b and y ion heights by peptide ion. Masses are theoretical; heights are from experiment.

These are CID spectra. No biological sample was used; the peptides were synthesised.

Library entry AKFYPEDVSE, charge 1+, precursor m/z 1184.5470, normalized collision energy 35
675.283   100% (y6)
950.462   97% (b8)
851.393   55% (b7)
838.346   54% (y7)
1037.494   34% (b9)
985.415   14% (y8)
736.366   13% (b6)
510.271   11% (b4)
607.324   4% (b5)
1113.510   4% (y9)

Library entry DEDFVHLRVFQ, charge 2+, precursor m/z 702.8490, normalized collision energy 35
799.457   100% (y6)
629.814   71% (b10²⁺)
662.398   49% (y5)
507.172   46% (b4)
549.314   46% (y4)
556.280   44% (b9²⁺)
645.336   38% (y10²⁺)
898.526   30% (y7)
856.384   27% (b7)
360.104   26% (b3)
743.299   25% (b6)
580.814   23% (y9²⁺)
523.301   22% (y8²⁺)
1111.553   22% (b9)
400.232   16% (y6²⁺)
1258.621   16% (b10)
606.241   14% (b5)
1012.485   14% (b8)
294.145   11% (y2)
245.077   7% (b2)
1045.594   6% (y8)
449.767   4% (y7²⁺)
1160.621   4% (y9)
393.213   3% (y3)
428.695   1% (b7²⁺)

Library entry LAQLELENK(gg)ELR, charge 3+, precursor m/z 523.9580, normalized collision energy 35
693.373   100% (y10²⁺)
728.891   61% (y11²⁺)
629.344   60% (y9²⁺)
508.280   27% (y7²⁺)
572.801   25% (y8²⁺)
185.128   16% (b2)
313.187   13% (b3)
387.217   13% (y5²⁺)
288.203   12% (y2)
417.246   12% (y3)
451.738   10% (y6²⁺)
426.271   6% (b4)
555.314   6% (b5)
668.398   5% (b6)
773.426   5% (y5)
330.195   4% (y4²⁺)
175.119   3% (y1)
641.836   3% (b10²⁺)
659.383   3% (y4)
797.440   3% (b7)
902.469   3% (y6)
577.314   2% (b9²⁺)
1015.553   2% (y7)

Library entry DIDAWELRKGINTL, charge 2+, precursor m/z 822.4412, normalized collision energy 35
650.872   100% (y11²⁺)
764.928   59% (y13²⁺)
708.386   38% (y12²⁺)
1043.621   33% (y9)
756.894   27% (b13²⁺)
914.578   27% (y8)
1127.584   24% (b9)
999.489   20% (b8)
706.370   19% (b12²⁺)
801.494   19% (y7)
645.393   18% (y6)
1229.700   18% (y10)
344.145   14% (b3)
615.354   13% (y10²⁺)
1297.690   13% (b11)
415.182   9% (b4)
730.304   9% (b6)
601.262   8% (b5)
649.349   8% (b11²⁺)
1184.606   7% (b10)
592.807   6% (b10²⁺)
1415.764   6% (y12)
1300.737   4% (y11)
500.248   3% (b8²⁺)
843.388   3% (b7)
457.793   2% (y8²⁺)

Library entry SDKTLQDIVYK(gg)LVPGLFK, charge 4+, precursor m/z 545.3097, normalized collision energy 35
561.340   100% (y5)
281.173   45% (y5²⁺)
759.912   43% (b12²⁺)
809.446   20% (b13²⁺)
506.944   16% (b12³⁺)
639.384   14% (y10²⁺)
451.235   13% (b8²⁺)
589.850   12% (y9²⁺)
500.769   11% (b9²⁺)
753.440   8% (y12²⁺)
659.391   7% (y16³⁺)
788.378   7% (b7)
901.463   6% (b8)
331.161   5% (b3)
337.179   5% (b6²⁺)
394.693   5% (b7²⁺)
464.287   5% (y4)
502.629   5% (y12³⁺)
703.370   5% (b11²⁺)
1000.531   5% (b9)
469.249   4% (b11³⁺)
582.301   4% (b10²⁺)
660.408   4% (y6)
673.352   4% (b6)
508.319   3% (y8²⁺)
591.324   3% (b15³⁺)
773.492   3% (y7)
1163.594   3% (b10)
387.250   2% (y7²⁺)
695.926   2% (y11²⁺)
294.181   1% (y2)
407.265   1% (y3)
572.317   1% (b14³⁺)
697.733   1% (y17³⁺)

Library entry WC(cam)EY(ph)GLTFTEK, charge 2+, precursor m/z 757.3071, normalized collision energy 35
625.319   100% (y5)
1167.497   96% (y9)
795.425   70% (y7)
1038.454   64% (y8)
524.271   59% (y4)
664.267   48% (y10²⁺)
377.203   45% (y3)
347.117   36% (b2)
738.403   26% (y6)
719.190   24% (b4)
1367.501   15% (b10)
889.295   14% (b6)
1327.528   13% (y10)
1137.411   11% (b8)
476.160   10% (b3)
276.155   9% (y2)
990.343   9% (b7)
584.252   6% (y9²⁺)
776.211   5% (b5)
313.163   4% (y5²⁺)
1238.459   3% (b9)
519.731   2% (y8²⁺)

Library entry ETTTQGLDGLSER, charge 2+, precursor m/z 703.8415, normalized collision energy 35
846.384   100% (b8)
676.326   61% (y6)
391.194   36% (y3)
561.251   35% (b5)
974.490   21% (y9)
588.796   18% (y11²⁺)
789.410   11% (y7)
1075.538   9% (y10)
1016.490   8% (b10)
504.278   6% (y4)
538.273   6% (y10²⁺)
639.320   5% (y12²⁺)
304.162   4% (y2)
487.749   4% (y9²⁺)
731.357   4% (b7)
1176.585   4% (y11)
433.193   2% (b4)
618.273   2% (b6)
903.405   2% (b9)
1103.521   2% (b11)
1232.564   2% (b12)

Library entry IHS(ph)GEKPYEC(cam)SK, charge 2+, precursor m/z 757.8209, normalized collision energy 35
783.334   100% (y6)
701.279   93% (y11²⁺)
732.308   75% (b6)
1097.493   60% (y9)
251.150   58% (b2)
604.213   47% (b5)
632.749   40% (y10²⁺)
1264.492   37% (y10)
911.429   32% (y7)
394.175   20% (y3)
234.145   18% (y2)
684.768   16% (b11²⁺)
1121.466   15% (b9)
418.149   14% (b3)
523.218   10% (y4)
1040.472   7% (y8)
992.424   6% (b8)
641.252   5% (b10²⁺)
686.281   5% (y5)
1281.497   5% (b10)
1368.529   4% (b11)
415.184   3% (b7²⁺)
456.218   2% (y7²⁺)
475.170   2% (b4)
496.716   2% (b8²⁺)

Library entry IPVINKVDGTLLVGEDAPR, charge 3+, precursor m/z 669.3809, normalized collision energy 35
867.985   100% (b17²⁺)
644.300   85% (y6)
632.387   40% (b12²⁺)
743.368   34% (y7)
575.845   17% (b11²⁺)
587.278   16% (y5)
856.452   15% (y8)
710.432   14% (b14²⁺)
681.921   11% (b13²⁺)
458.236   9% (y4)
898.499   9% (y17²⁺)
272.172   7% (y2)
310.213   7% (b3)
423.297   6% (b4)
764.503   6% (b7)
832.467   6% (b16²⁺)
343.209   5% (y3)
792.423   5% (y15²⁺)
848.965   5% (y16²⁺)
372.188   4% (y7²⁺)
485.272   4% (y9²⁺)
621.820   4% (y12²⁺)
774.953   4% (b15²⁺)
879.530   4% (b8)
428.730   3% (y8²⁺)
519.303   3% (b10²⁺)
564.306   3% (y11²⁺)
735.402   3% (y14²⁺)
916.512   3% (b18²⁺)
947.026   3% (y18²⁺)
211.144   2% (b2)
440.269   2% (b8²⁺)
468.779   2% (b9²⁺)
537.340   2% (b5)
1037.599   2% (b10)
1150.683   2% (b11)
1263.767   2% (b12)
535.796   1% (y10²⁺)
969.536   1% (y9)

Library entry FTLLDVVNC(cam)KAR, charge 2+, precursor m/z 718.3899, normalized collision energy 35
961.488   100% (y8)
747.393   75% (y6)
846.461   63% (y7)
648.325   55% (y5)
594.332   52% (y10²⁺)
1074.572   32% (y9)
537.790   29% (y9²⁺)
534.282   14% (y4)
644.856   14% (y11²⁺)
590.318   12% (b5)
1187.656   11% (y10)
481.248   10% (y8²⁺)
689.387   9% (b6)
362.207   7% (b3)
423.734   7% (y7²⁺)
631.334   7% (b11²⁺)
246.156   5% (y2)
374.251   5% (y3)
475.292   5% (b4)
1261.661   5% (b11)
788.455   4% (b7)
249.123   3% (b2)
902.498   2% (b8)
1190.624   2% (b10)
595.816   1% (b10²⁺)
1062.529   1% (b9)

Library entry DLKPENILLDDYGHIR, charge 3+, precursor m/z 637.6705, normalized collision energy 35
777.899   100% (y13²⁺)
875.401   31% (y7)
988.485   27% (y8)
810.436   26% (b7)
482.283   17% (y4)
923.520   15% (b8)
697.352   11% (b6)
760.374   11% (y6)
645.347   10% (y5)
841.947   10% (y14²⁺)
323.177   8% (y5²⁺)
812.404   8% (b14²⁺)
1101.569   7% (y9)
494.746   6% (y8²⁺)
425.262   5% (y3)
438.204   5% (y7²⁺)
551.288   5% (y9²⁺)
868.946   5% (b15²⁺)
288.203   4% (y2)
1266.658   4% (b11)
380.690   3% (y6²⁺)
405.721   3% (b7²⁺)
454.266   3% (b4)
462.263   3% (b8²⁺)
664.852   3% (y11²⁺)
743.875   3% (b13²⁺)
213.135   2% (y3²⁺)
357.213   2% (b3)
518.805   2% (b9²⁺)
583.309   2% (b5)
1036.604   2% (b9)
1151.631   2% (b10)
229.118   1% (b2)

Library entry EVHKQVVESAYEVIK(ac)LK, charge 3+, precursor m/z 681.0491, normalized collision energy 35
934.561   100% (y7)
948.017   76% (b16²⁺)
554.293   66% (b10²⁺)
771.497   65% (y6)
749.880   63% (b13²⁺)
642.455   60% (y5)
806.422   58% (b14²⁺)
543.386   57% (y4)
891.475   48% (b15²⁺)
430.302   45% (y3)
635.825   37% (b11²⁺)
700.346   35% (b12²⁺)
467.784   14% (y7²⁺)
1005.598   14% (y8)
1092.630   14% (y9)
622.331   10% (b5)
820.468   10% (b7)
907.015   10% (y15²⁺)
260.197   9% (y2)
949.510   9% (b8)
475.259   8% (b8²⁺)
518.775   8% (b9²⁺)
660.874   8% (y11²⁺)
1107.579   8% (b10)
1221.672   7% (y10)
721.399   6% (b6)
838.485   5% (y14²⁺)
410.737   4% (b7²⁺)
546.819   4% (y9²⁺)
774.438   4% (y13²⁺)
366.177   3% (b3)
503.303   3% (y8²⁺)
611.340   3% (y10²⁺)
229.118   2% (b2)
361.203   2% (b6²⁺)
1036.542   2% (b9)
386.252   1% (y6²⁺)
710.408   1% (y12²⁺)
956.549   1% (y16²⁺)
1270.643   1% (b11)